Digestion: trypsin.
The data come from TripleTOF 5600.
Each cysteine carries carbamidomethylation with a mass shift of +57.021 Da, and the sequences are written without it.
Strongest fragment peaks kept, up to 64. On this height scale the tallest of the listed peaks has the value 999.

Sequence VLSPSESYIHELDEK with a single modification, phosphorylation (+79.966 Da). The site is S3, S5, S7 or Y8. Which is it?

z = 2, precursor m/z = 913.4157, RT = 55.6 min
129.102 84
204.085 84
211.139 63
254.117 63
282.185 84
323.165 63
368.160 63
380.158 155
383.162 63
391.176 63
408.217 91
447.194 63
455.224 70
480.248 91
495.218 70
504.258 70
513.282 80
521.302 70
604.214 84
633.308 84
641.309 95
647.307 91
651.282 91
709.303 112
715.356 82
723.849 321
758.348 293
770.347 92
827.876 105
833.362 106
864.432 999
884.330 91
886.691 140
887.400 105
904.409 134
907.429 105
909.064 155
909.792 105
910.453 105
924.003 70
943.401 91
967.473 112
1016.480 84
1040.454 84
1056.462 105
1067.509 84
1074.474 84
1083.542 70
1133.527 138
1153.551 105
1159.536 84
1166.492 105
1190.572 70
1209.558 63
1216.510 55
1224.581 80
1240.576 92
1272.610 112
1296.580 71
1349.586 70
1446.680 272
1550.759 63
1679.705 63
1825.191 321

The ion evidence from b3 at 380.158, y12^2 at 723.849 and y12 at 1446.680 matches a modified S3 and not a modification on S5. For b3 at 380.158, y12^2 at 723.849 and y12 at 1446.680, S3 gives a match and placement on S7 gives none. Agreement with b3 at 380.158, y12^2 at 723.849 and y12 at 1446.680 is found for S3 but not for Y8. The site turns out to be S3: VLS(ph)PSESYIHELDEK.

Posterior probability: 0.99
Ion assignments: 129.102 is y1-H2O; 282.185 is b3-H3PO4; 380.158 is b3; 391.176 is y3; 495.218 is internal HELD; 504.258 is y4; 633.308 is y5; 723.849 is y12^2; 758.348 is y13-H3PO4^2; 864.432 is precursor-H3PO4^2; 904.409 is precursor-H2O^2; 1056.462 is b9; 1133.527 is y9; 1224.581 is b11-H3PO4; 1446.680 is y12; 1679.705 is b14